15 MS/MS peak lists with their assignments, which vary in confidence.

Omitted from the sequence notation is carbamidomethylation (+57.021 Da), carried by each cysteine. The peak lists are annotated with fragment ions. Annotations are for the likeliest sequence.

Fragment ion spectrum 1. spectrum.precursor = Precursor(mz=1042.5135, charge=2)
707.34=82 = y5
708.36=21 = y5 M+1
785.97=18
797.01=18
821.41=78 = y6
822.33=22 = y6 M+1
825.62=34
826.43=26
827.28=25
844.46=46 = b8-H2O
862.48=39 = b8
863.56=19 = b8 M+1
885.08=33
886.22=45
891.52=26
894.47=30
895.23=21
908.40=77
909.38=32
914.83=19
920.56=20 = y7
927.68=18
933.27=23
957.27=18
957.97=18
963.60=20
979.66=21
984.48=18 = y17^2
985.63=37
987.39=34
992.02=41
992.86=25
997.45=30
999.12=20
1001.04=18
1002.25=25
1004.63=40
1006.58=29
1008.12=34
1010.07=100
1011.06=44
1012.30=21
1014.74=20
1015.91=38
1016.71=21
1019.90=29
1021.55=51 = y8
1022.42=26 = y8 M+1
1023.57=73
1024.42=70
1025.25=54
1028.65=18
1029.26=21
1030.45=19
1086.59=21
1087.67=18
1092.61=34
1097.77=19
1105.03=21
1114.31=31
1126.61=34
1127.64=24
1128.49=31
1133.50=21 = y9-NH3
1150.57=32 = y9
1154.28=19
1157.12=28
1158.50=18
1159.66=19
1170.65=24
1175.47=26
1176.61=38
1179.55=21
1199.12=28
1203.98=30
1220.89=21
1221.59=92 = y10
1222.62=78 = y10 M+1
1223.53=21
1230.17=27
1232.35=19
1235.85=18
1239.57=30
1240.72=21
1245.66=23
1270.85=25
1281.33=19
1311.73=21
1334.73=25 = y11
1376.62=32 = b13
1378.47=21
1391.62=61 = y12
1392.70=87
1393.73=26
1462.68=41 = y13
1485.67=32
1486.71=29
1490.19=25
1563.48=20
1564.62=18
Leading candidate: DIYQTAGIAETVNM(+15.99)YHIK isolated at M+1 - near certain
Formula: C92H143N23O30S
Bonds covered: 10 of 17
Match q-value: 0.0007
Protein's organism: Ceratopteris richardii
Measured neutral mass: 2083.012 Da (M+1 peak)
Order taken from the database: I2-T5, M14-K18

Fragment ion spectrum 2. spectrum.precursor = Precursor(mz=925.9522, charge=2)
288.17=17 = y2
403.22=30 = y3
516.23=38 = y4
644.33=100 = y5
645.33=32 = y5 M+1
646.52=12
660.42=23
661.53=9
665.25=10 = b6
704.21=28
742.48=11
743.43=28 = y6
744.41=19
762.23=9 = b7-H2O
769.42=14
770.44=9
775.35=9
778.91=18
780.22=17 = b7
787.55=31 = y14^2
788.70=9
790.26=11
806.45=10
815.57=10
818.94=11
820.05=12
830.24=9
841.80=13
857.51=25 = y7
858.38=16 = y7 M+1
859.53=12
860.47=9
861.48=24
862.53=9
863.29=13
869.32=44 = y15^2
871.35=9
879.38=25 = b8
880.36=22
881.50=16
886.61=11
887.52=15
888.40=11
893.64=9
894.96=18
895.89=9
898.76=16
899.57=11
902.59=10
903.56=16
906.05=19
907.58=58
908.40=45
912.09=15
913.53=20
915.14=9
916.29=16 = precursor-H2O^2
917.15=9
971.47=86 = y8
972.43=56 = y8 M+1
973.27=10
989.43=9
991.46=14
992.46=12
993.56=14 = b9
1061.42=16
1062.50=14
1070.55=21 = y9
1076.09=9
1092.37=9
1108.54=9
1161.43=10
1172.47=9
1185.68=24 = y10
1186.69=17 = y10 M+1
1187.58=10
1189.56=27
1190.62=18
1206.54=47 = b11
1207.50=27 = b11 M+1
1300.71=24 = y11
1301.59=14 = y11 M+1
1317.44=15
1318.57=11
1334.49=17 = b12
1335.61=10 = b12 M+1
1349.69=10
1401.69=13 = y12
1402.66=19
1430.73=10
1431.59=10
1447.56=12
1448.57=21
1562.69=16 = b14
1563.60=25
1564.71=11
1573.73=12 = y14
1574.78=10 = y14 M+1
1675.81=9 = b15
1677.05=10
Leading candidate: IYGDTDDVNNVQLDIR isolated at M+1 - near certain
Formula: C78H124N22O30
Bonds covered: 14 of 15
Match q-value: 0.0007
Protein's organism: Ceratopteris richardii
Measured neutral mass: 1849.890 Da (M+1 peak)
Order taken from the database: G3-D4

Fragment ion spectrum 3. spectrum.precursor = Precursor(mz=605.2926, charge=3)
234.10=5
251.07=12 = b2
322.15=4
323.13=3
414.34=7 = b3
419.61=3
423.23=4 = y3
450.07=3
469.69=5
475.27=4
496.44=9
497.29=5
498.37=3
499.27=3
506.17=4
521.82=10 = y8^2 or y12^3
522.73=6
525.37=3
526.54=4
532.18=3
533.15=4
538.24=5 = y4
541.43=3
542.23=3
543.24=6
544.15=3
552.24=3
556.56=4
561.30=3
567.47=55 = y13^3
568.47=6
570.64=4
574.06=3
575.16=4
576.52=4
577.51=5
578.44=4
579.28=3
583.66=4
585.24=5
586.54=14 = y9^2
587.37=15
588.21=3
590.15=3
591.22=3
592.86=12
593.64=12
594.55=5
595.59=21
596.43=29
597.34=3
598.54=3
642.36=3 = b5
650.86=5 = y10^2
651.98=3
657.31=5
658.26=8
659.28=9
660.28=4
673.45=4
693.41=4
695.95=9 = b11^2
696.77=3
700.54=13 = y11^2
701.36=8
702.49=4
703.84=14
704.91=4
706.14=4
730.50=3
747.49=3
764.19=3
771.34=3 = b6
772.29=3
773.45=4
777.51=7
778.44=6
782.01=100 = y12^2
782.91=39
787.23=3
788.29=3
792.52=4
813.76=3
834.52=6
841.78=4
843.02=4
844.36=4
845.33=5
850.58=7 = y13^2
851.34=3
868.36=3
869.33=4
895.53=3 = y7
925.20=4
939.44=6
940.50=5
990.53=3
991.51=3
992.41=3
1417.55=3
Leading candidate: IHYVEEFGHYDYIK isolated at M+1 - near certain
Formula: C87H117N19O24
Bonds covered: 9 of 13
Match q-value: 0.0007
Measured neutral mass: 1812.856 Da (M+1 peak)
Order taken from the database: G8-Y10, Y12-K14

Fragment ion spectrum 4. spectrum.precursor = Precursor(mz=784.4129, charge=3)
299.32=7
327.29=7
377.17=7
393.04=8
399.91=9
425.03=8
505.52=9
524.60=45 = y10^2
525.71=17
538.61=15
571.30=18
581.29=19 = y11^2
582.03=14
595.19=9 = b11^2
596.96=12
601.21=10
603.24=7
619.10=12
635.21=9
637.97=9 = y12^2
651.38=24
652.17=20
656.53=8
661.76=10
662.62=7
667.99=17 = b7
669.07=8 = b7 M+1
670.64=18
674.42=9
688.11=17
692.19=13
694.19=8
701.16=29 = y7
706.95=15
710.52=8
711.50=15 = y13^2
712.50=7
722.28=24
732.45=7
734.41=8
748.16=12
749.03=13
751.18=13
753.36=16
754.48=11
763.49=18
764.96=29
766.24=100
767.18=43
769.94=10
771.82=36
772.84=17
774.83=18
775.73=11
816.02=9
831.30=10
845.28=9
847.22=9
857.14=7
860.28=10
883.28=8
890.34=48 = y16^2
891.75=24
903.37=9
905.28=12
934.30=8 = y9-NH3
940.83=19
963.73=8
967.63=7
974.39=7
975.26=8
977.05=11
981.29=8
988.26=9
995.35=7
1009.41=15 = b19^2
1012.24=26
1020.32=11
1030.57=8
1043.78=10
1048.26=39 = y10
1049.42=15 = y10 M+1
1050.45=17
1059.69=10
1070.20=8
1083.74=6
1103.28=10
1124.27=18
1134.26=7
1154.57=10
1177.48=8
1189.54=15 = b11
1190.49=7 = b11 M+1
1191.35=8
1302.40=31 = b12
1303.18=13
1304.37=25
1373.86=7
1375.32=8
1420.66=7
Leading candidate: AGQSQVPFNFLLPYSTPGITGR isolated at M+1 - very likely
Formula: C108H164N28O31
Bonds covered: 8 of 21
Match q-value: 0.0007
Protein's organism: Ceratopteris richardii
Measured neutral mass: 2350.217 Da (M+1 peak)
Order taken from the database: A1-V6, F8-N9, P13-S15, T16-I19, T20-R22

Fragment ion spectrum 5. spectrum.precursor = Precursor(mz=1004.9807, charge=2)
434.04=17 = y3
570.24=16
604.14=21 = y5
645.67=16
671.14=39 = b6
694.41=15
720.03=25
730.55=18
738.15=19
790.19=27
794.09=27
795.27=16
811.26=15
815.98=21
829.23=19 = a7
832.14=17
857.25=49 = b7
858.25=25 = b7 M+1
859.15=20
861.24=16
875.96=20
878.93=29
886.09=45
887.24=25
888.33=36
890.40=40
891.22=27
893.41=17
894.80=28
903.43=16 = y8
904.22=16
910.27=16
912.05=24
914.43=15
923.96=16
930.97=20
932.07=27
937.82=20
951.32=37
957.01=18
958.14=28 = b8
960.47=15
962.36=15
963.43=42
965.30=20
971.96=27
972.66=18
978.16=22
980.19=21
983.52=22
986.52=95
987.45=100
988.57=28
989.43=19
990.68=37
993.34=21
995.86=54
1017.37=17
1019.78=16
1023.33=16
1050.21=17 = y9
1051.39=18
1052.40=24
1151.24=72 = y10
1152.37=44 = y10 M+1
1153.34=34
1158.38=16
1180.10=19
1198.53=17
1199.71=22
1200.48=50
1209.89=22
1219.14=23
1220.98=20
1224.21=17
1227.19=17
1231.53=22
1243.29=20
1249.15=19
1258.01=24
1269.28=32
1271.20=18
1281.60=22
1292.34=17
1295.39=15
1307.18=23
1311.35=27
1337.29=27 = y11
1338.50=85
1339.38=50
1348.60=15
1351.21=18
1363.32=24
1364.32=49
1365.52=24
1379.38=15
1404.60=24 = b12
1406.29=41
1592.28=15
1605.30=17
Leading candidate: AYGIEHWTFNANGLMQR isolated at M+1 - very likely; AYGIEHWTFNAN(+0.98)GLMQR - long shot
Formula: C90H130N26O25S
Bonds covered: 6 of 16
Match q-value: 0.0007
Measured neutral mass: 2007.947 Da (M+1 peak)
Order taken from the database: A1-H6, N10-N12, G13-L14, M15-R17

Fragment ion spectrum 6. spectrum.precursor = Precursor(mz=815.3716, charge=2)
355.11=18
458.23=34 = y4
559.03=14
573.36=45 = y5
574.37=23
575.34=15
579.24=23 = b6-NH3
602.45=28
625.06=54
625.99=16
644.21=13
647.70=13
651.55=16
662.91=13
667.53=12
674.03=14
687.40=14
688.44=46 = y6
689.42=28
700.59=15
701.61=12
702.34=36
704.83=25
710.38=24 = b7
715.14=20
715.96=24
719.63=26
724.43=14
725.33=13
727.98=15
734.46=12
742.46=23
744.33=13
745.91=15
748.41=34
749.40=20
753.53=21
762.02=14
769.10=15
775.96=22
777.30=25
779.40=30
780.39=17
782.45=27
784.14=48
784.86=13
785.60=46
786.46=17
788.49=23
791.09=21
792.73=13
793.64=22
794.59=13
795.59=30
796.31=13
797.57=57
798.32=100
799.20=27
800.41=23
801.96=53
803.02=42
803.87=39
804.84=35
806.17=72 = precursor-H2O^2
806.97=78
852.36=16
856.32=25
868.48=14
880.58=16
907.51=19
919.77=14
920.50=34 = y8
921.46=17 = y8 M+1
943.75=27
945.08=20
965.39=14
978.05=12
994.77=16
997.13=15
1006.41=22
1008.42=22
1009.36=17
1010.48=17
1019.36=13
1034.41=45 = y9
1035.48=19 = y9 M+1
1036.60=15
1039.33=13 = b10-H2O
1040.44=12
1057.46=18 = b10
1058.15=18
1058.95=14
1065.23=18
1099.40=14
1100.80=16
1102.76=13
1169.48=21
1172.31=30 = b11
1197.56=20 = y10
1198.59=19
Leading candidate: FGNGGYNTMDN(+0.98)GLLR - toss-up
Measured neutral mass: 1628.729 Da

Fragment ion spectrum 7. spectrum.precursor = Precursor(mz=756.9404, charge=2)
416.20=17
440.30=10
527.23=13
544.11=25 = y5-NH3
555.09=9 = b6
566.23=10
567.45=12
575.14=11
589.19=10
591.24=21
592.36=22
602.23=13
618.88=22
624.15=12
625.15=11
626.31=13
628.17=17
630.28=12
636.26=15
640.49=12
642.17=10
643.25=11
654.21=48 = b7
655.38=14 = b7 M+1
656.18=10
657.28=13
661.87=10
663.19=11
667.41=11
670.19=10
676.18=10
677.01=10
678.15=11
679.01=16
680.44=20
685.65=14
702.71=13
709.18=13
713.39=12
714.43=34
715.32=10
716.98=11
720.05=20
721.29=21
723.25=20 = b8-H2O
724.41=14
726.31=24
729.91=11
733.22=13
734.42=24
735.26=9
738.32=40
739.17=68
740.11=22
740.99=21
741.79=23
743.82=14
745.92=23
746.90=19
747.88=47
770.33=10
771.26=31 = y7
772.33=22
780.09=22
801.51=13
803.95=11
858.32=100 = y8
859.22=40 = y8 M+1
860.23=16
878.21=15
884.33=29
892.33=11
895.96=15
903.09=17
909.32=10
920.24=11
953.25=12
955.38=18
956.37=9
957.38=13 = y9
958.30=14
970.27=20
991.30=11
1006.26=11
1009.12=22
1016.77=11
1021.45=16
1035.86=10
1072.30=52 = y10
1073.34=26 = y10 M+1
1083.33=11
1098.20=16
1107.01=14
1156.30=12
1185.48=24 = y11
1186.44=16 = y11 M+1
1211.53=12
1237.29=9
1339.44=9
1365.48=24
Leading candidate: AAALLDVSPISDVIK isolated at M+1 - near certain
Formula: C68H118N16O22
Bonds covered: 5 of 14
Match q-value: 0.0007
Protein's organism: Ceratopteris richardii
Measured neutral mass: 1511.866 Da (M+1 peak)
Order taken from the database: A1-L4, P9-K15

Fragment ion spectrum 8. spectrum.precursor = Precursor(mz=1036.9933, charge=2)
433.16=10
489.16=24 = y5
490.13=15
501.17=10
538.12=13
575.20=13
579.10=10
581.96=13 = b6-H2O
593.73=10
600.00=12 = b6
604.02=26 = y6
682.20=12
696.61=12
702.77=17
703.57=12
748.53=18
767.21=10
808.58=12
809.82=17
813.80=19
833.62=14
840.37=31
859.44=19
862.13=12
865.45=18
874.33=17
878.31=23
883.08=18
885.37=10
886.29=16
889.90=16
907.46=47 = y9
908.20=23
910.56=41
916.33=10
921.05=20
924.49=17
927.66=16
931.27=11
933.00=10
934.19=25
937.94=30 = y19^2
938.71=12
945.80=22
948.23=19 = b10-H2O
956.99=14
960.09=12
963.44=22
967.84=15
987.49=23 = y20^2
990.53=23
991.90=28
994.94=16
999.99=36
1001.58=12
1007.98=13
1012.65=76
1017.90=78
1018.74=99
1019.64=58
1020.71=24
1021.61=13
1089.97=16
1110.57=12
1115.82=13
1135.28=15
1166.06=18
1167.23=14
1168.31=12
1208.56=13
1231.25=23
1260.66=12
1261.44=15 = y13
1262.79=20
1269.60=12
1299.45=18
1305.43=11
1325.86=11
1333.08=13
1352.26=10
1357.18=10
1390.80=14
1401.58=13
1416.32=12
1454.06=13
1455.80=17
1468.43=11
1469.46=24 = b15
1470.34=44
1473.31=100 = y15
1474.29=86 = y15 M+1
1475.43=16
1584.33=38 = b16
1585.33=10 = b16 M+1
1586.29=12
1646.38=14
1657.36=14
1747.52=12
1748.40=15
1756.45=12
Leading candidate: VVQTGDPDGPAEGFVDPSTGK - toss-up
Measured neutral mass: 2071.972 Da

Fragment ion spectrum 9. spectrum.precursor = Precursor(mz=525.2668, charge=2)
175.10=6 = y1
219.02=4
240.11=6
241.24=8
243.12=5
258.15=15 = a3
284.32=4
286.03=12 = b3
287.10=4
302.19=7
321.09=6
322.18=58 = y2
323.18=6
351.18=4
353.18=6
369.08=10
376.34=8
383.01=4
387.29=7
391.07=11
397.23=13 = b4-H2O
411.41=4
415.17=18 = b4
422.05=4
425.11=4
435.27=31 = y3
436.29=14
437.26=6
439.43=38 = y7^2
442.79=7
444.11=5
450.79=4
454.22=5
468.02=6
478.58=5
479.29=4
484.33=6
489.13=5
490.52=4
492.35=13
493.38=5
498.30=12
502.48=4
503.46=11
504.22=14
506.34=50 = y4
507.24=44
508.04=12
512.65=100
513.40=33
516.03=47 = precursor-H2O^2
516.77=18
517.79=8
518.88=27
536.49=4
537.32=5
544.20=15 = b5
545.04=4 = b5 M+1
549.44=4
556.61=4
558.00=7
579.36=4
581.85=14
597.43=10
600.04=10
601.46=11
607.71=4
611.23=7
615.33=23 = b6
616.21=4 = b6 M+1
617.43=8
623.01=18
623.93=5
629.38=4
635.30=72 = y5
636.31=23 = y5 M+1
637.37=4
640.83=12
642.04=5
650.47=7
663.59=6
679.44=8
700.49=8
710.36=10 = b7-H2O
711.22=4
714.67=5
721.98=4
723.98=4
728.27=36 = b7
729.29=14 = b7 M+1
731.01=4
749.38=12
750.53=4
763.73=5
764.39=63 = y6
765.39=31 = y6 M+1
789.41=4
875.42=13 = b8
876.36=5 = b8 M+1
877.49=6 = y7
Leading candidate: N(+0.98)GLEEAIFR - near certain
Formula: C46H72N12O16
Bonds covered: 7 of 8
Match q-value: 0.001
Protein's organism: Ceratopteris richardii
Measured neutral mass: 1048.519 Da
Order taken from the database: N1-G2

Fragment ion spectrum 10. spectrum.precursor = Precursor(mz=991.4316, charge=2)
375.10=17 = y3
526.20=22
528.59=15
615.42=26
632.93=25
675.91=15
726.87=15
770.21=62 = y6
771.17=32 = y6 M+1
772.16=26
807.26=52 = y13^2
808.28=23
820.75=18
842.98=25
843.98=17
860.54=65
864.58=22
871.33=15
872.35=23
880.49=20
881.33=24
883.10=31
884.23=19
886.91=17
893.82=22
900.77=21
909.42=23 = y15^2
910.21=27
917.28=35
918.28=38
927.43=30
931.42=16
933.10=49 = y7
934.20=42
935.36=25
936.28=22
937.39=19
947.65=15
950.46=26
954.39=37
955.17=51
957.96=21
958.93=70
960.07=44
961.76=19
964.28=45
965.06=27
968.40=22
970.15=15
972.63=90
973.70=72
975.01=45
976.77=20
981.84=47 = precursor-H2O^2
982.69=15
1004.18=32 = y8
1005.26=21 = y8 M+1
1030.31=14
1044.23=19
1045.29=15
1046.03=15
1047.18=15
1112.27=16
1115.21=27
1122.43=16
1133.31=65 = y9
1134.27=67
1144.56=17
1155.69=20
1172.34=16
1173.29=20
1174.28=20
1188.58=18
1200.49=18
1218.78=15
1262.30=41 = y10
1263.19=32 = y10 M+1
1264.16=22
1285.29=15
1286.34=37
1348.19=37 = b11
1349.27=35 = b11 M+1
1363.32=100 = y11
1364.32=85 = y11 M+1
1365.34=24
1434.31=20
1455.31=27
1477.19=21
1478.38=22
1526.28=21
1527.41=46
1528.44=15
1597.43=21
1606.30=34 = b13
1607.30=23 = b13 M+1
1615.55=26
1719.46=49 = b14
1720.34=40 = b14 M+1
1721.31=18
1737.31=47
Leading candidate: YGFSYTEEAYHEELDK isolated at M+1 - near certain
Formula: C90H121N19O32
Bonds covered: 11 of 15
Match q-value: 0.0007
Protein's organism: Ceratopteris richardii
Measured neutral mass: 1980.849 Da (M+1 peak)
Order taken from the database: G2-F3, S4-Y5, D15-K16

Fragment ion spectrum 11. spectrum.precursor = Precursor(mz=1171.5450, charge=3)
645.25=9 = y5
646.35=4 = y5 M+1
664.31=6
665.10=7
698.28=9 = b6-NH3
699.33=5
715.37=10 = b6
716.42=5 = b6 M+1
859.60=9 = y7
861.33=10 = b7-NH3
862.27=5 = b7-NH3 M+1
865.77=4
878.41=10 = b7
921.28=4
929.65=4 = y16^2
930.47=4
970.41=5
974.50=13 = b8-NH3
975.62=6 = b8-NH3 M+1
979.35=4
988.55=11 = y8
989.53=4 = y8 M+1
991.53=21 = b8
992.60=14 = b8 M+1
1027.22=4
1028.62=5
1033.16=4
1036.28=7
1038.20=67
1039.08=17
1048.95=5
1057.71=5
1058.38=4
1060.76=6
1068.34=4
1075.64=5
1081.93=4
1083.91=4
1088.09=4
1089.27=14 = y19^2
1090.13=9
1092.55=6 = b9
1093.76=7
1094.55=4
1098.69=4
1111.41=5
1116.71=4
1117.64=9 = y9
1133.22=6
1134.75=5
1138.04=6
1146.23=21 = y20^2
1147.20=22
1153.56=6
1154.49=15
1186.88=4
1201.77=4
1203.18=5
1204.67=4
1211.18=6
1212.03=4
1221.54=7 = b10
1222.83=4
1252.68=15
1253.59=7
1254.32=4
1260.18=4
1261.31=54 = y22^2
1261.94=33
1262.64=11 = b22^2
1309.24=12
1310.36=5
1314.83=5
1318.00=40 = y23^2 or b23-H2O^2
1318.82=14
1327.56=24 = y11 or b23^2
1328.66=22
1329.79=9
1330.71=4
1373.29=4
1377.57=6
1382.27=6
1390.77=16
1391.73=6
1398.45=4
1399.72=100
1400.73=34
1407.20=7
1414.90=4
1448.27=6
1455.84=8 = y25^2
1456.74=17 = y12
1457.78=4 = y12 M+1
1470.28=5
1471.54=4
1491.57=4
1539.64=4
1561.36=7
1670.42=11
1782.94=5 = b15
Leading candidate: YNNPIIYITENGM(+15.99)DQEGSEPLEETLNDQLR isolated at M+1 - very likely; YNNPIIYITEN(+0.98)GM(+15.99)DQEGSEPLEETLNDQLR - long shot
Formula: C149H231N39O57S
Bonds covered: 14 of 29
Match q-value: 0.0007
Protein's organism: Ceratopteris richardii
Measured neutral mass: 3511.613 Da (M+1 peak)
Order taken from the database: Y1-I5, G12-D14, E16-S18, E19-L21, T24-L25, N26-R30

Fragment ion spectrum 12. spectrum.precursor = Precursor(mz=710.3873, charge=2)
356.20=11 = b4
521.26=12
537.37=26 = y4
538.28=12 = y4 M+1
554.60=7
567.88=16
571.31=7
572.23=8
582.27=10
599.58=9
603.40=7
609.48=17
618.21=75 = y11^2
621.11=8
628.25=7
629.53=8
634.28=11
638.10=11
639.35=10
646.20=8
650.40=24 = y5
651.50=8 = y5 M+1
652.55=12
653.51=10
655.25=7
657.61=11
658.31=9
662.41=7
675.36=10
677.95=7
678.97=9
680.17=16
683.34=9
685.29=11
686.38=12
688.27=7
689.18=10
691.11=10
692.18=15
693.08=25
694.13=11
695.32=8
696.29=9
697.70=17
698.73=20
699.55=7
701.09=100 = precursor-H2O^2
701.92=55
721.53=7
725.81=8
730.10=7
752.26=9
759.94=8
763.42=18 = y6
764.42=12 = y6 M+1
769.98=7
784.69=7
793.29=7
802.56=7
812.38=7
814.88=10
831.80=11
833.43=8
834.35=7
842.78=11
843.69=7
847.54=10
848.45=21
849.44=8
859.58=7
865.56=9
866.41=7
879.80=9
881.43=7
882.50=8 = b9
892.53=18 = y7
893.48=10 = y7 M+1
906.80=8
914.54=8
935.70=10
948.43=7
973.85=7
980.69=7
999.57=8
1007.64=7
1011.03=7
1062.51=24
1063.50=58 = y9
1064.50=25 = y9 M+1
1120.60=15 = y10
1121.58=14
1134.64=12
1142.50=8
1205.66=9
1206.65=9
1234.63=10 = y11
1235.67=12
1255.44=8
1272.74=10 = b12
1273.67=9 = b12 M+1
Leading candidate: LANGGNELLNYLK isolated at M+1 - near certain
Formula: C63H103N17O20
Bonds covered: 8 of 12
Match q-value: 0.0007
Protein's organism: Ceratopteris richardii
Measured neutral mass: 1418.760 Da (M+1 peak)
Order taken from the database: L1-A2, G5-N6, N10-L12

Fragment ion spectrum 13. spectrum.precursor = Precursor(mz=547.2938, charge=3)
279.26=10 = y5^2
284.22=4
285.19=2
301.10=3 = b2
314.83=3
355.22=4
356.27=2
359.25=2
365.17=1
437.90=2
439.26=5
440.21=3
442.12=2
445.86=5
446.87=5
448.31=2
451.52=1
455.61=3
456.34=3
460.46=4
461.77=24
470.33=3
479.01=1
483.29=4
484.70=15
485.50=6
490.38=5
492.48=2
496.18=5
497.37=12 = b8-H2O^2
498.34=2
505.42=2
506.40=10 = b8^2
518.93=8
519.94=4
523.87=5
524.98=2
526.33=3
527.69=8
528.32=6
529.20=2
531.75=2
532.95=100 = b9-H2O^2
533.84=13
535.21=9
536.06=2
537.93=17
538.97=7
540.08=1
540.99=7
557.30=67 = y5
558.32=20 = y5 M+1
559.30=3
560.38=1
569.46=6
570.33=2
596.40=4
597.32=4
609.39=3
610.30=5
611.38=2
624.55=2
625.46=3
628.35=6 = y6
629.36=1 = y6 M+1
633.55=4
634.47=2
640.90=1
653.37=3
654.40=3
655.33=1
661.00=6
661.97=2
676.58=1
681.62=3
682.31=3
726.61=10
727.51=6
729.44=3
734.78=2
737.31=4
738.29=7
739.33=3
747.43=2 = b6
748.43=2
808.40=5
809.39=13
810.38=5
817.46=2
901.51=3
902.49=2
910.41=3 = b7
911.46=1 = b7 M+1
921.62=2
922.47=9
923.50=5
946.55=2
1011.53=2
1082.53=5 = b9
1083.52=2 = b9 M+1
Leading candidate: YHVSIFYTAPTAIR isolated at M+1 - near certain
Formula: C78H115N19O20
Bonds covered: 5 of 13
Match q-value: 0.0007
Protein's organism: Ceratopteris richardii
Measured neutral mass: 1638.860 Da (M+1 peak)
Order taken from the database: Y1-H2, V3-F6, P10-R14

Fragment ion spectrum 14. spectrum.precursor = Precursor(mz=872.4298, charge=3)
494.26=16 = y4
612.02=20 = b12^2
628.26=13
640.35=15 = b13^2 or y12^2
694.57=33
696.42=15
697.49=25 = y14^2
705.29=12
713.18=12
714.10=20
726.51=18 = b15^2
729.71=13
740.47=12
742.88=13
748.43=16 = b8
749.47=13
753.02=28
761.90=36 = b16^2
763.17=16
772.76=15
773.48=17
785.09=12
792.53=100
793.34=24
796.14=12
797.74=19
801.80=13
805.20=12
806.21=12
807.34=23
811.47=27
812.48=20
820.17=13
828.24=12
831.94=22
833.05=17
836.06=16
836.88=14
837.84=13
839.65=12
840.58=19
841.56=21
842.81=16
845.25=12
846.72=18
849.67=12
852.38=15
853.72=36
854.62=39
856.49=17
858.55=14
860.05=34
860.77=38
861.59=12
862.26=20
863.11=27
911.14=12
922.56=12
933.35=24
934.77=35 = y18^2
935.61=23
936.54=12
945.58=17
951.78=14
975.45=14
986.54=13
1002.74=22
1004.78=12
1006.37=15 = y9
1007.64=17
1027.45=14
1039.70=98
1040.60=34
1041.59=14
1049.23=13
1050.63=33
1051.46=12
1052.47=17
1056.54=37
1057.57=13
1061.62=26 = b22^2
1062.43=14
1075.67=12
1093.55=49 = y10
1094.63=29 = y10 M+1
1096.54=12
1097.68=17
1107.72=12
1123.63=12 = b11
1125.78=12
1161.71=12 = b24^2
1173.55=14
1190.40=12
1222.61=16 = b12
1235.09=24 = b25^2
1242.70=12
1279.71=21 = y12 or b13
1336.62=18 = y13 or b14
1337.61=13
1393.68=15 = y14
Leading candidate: LHGGTPANFLDVGGN(+0.98)ASEGQVVEAFK - very likely
Formula: C115H175N31O39
Bonds covered: 9 of 25
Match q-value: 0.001
Protein's organism: Ceratopteris richardii
Measured neutral mass: 2614.268 Da
Order taken from the database: L1-N8, F9-D11, G13-N15, E18-V22, E23-A24

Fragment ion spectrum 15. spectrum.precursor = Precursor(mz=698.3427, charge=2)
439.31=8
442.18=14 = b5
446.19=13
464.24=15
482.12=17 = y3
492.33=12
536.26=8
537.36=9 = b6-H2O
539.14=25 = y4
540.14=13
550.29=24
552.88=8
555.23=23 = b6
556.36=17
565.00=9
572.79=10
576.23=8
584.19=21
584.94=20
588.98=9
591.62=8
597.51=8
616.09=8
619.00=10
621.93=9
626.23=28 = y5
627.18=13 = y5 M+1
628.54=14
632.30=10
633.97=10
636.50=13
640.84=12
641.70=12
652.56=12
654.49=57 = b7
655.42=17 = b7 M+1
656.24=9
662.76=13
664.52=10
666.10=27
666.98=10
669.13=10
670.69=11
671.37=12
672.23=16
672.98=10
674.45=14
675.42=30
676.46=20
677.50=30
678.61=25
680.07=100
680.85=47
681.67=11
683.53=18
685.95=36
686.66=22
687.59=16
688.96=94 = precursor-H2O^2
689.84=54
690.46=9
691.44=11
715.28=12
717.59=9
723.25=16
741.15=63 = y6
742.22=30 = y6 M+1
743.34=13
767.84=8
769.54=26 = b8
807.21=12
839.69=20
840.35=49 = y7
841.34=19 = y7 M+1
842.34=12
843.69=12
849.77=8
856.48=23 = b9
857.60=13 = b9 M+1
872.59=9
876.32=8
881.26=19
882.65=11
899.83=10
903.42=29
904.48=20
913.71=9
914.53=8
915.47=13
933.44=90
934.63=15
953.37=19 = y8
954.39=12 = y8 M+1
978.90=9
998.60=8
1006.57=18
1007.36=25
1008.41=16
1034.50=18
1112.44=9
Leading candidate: ALVSALVDSGM(+15.99)CR isolated at M+1 - near certain
Formula: C56H99N17O20S2
Bonds covered: 6 of 12
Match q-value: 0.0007
Protein's organism: Ceratopteris richardii
Measured neutral mass: 1394.671 Da (M+1 peak)
Order taken from the database: A1-A5, M11-R13

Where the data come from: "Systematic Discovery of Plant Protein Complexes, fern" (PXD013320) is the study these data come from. Species: Ceratopteris richardii. Digestion: trypsin. Analysis was carried out on Orbitrap Fusion. Fragments were measured at unit resolution, so match them within 0.5 m/z.